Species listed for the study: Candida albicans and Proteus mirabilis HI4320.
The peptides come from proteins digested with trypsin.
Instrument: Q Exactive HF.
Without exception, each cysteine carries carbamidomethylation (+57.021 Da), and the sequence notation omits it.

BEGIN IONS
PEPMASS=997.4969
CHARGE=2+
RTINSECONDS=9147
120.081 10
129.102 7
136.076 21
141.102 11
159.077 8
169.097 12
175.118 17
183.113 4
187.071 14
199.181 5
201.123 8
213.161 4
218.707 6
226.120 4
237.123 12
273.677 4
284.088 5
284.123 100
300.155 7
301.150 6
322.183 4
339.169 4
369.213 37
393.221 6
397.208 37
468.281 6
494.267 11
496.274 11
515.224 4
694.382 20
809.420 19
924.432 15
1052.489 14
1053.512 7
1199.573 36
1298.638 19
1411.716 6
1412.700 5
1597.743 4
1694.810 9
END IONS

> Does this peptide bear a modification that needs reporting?
Modifications to report: none.

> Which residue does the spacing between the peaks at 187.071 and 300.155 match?
Taking the difference yields 113.084, in agreement with leucine or isoleucine (L/I), residue mass 113.084.

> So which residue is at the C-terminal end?
Arginine (R).

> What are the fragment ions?
175.118 [y1]; 322.183 [y2]; 393.221 [y3]; 494.267 [y4]; 694.382 [y6]; 809.420 [y7]; 924.432 [y8]; 1052.489 [y9]; 1199.573 [y10]; 1298.638 [y11]; 1411.716 [y12]; 1694.810 [y15]; 187.071 [b2]; 300.155 [b3]; 397.208 [b4]; 1053.512 [b10-NH3]; 159.077 [a2]; 369.213 [a4]; 141.102 [int PA-CO]; 169.097 [int PA]; 183.113 [int TV-H2O]; 201.123 [int TV]; 213.161 [int IV]; 284.123 [int PAD]; 496.274 [int PADIV]; 120.081 [immonium F]

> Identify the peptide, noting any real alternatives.
GEIPADIVFQDDTVTAFR (99%)

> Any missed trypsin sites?
Count: 0.

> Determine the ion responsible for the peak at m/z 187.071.
Peak m/z 187.071 -> b2: the first 2 residues (GE), charge 1+.

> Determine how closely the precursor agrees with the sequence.
The calculated m/z equals 997.4969; accordingly, the error equals 0.0 ppm.